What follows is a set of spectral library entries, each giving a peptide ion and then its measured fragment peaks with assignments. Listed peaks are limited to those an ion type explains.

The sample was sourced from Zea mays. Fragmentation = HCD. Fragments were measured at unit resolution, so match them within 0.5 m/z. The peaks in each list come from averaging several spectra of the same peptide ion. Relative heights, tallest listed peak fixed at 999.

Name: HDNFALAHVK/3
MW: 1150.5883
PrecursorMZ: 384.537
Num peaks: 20
147.1 125 y1
192.2 205 y3++
235.2 139 b2-H2O
246.1 279 y2
253.1 540 b2
339.2 51 a3
349.2 999 b3-H2O
365.2 98 y3-H2O
367.2 789 b3
368.1 131 b3 iso1
393.3 182 y7++
454.3 370 y4
455.3 62 y4 iso1
496.3 60 b4-H2O
514.2 728 b4
515.2 137 b4 iso1
567.4 338 y5
568.3 131 y5 iso1
585.3 232 b5
638.4 82 y6
How sure: high, 99%